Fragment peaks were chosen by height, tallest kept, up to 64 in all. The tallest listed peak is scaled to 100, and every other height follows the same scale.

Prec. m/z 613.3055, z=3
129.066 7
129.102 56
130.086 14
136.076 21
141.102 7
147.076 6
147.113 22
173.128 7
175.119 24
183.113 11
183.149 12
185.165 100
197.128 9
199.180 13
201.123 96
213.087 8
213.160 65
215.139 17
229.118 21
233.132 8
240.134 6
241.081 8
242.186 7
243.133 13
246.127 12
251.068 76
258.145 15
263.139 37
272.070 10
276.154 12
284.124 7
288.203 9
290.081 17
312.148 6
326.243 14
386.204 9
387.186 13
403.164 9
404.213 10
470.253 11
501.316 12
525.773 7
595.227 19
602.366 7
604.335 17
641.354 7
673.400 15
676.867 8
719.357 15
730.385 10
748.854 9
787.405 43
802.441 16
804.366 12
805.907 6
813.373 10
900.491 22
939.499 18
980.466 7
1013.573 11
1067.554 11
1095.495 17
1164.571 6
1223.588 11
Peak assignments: y_1-H2O (129.102) | y_1-NH3 (130.086) | y_1 (147.113) | a_2 (185.165) | b_2 (213.160) | y_2-H2O (258.145) | y_2 (276.154) | y_3-H2O (386.204) | y_3-NH3 (387.186) | internal-LEC[+57.0215] (403.164) | y_3 (404.213) | y_5 (604.335) | y_6 (719.357) | y_12 2+ (748.854) | y_13-H2O 2+ (804.366) | y_13 2+ (813.373) | y_8 (980.466) | y_9 (1095.495) | y_10 (1223.588)
Peptide call: VLEC[+57.0215]LKDNFDSLQEK, 0.99
Modified residues: carbamidomethylation on C4
Molecular formula: C79H128N20O28S
Theoretical neutral mass: 1836.8928 Da
Precursor mass error: +1.0 ppm
Bonds covered: 10 of 14
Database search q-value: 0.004
Neutral mass: 1836.895 Da
Residues whose order the peaks leave open: V1-L2, C4-L5, N8-F9, S11-L12

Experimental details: Sample details: organism: Heteractis magnifica; material: tentacle tissue. The peptides come from proteins digested with trypsin. Which instrument and fragmentation? Q Exactive and HCD.